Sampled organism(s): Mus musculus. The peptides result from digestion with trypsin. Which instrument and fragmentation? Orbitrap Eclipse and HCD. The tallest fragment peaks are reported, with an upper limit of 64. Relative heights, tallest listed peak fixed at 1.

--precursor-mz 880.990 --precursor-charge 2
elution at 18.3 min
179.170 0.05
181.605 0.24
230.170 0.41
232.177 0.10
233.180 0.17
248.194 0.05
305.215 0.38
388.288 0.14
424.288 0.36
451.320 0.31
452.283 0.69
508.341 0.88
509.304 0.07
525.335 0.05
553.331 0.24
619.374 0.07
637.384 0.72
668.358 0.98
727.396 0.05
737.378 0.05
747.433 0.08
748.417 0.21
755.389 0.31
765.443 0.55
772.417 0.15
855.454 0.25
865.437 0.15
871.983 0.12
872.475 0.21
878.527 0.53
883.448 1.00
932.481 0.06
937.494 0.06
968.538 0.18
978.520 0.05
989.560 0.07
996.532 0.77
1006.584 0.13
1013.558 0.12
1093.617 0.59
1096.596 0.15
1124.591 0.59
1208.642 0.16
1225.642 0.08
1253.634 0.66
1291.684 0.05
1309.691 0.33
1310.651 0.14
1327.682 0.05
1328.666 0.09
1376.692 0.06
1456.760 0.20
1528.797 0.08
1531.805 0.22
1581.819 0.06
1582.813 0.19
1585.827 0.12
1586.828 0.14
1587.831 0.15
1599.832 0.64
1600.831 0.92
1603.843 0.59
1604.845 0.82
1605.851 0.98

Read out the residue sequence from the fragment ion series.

Precursor at m/z 880.990 and 2+, hence neutral mass 1759.965 Da.

Series: y; read from: C-terminus; start: water plus a proton (19.018):
y1 451.320: +432.302 = K(+304.21)
y2 508.341: +57.021 = G
y3 637.384: +129.043 = E
y4 765.443: +128.059 = Q
y5 878.527: +113.084 = L/I
y6 1006.584: +128.057 = Q
y7 1093.617: +87.033 = S
y8 1208.642: +115.025 = D
y9 1309.691: +101.049 = T
Final y -> MH+: 451.28 = F with the terminal +304.21

With a proton (1.007) as the starting point, the b ladder from the N-terminus reads:
b1 452.283: +451.276 = F with the terminal +304.21
b2 553.331: +101.048 = T
b3 668.358: +115.027 = D
b4 755.389: +87.031 = S
b5 883.448: +128.059 = Q
b6 996.532: +113.084 = L/I
b7 1124.591: +128.059 = Q
b8 1253.634: +129.043 = E
b9 1310.651: +57.017 = G
What is left from the last b ion to MH+ less water: 432.31 = K(+304.21)

Matched to [TMTpro]-FTDSQLQEGK[TMTpro], 1759.960 Da calc. Caveat: nothing in these steps tells L from I.

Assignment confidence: 99%
Interpreted peaks: b5+ 883.448, b3+ 668.358, y2+ 508.341, b6+ 996.532, y3+ 637.384, b1+ 452.283, b8+ 1253.634, b7+ 1124.591, y7+ 1093.617, y4+ 765.443, y5+ 878.527, cleaved tag 305.215, a1+ 424.288, y9+ 1309.691, b4+ 755.389, y1+ 451.320, a5+ 855.454, b2+ 553.331, y4-NH3+ 748.417, prec-NH3++ 872.475, a6+ 968.538, y8+ 1208.642, a7+ 1096.596, b5-H2O+ 865.437, b9+ 1310.651, y6+ 1006.584, prec-H2O++ 871.983, y4-H2O+ 747.433, a8+ 1225.642, y3-H2O+ 619.374, y6-NH3+ 989.560, a4+ 727.396, b4-H2O+ 737.378, b6-H2O+ 978.520, a2+ 525.335, y9-H2O+ 1291.684